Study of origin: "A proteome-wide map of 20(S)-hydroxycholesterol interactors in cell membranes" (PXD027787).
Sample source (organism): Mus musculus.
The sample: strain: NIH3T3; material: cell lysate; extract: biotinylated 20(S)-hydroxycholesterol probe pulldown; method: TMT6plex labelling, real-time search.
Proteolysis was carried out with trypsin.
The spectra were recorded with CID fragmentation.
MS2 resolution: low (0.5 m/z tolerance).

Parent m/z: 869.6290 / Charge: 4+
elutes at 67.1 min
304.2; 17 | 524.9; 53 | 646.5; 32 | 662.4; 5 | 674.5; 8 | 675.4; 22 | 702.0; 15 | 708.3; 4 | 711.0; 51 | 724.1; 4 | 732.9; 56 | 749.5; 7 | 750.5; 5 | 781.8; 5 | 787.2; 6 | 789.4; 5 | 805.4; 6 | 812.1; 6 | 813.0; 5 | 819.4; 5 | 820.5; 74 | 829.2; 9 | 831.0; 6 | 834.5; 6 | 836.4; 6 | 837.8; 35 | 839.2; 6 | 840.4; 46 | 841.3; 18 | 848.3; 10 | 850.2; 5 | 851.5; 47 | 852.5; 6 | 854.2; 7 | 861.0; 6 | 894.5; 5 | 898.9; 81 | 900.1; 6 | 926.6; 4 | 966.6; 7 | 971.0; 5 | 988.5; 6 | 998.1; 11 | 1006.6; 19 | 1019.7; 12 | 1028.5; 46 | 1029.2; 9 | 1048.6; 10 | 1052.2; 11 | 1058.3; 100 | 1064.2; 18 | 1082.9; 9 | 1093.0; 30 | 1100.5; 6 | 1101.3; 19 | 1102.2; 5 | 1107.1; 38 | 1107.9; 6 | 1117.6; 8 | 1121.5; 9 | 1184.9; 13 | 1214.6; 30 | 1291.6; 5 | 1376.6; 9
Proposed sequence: [TMT6plex]-WK[TMT6plex]C[Carbamidomethyl]DGEDDC[Carbamidomethyl]GDGSDEPK[TMT6plex]EEC[Carbamidomethyl]DER - 99%
Molecular formula: C131[13C]12H218N35[15N]3O56S3 | Bonds covered: 14 of 22 | Source protein: Prolow-density lipoprotein receptor-related protein 1 (Lrp1, Q91ZX7) | Position in protein: 3513-3535 | Neutral mass: 3474.487 Da | Residues the ladder does not order: W1-C3, G5-E6, G10-D11, P16-E18, E19-D21
Peak labels: 304.2 is y2 | 708.3 is y5 | 1291.6 is y8 | 646.5 is y8^2 | 711.0 is y9^2 | 812.1 is y11^2 | 840.4 is y12^2 | 926.6 is y14^2 | 1006.6 is y15^2 | 1064.2 is y16^2 | 1121.5 is y17^2 | 1214.6 is y19^2 | 848.3 is y20^3 | 1048.6 is b4 | 524.9 is b4^2 | 675.4 is b7^2 | 732.9 is b8^2 | 898.9 is b11^2 | 971.0 is b13^2 | 1028.5 is b14^2 | 1093.0 is b15^2 | 1058.3 is b21^3 | 1101.3 is b22^3 | 819.4 is y6-18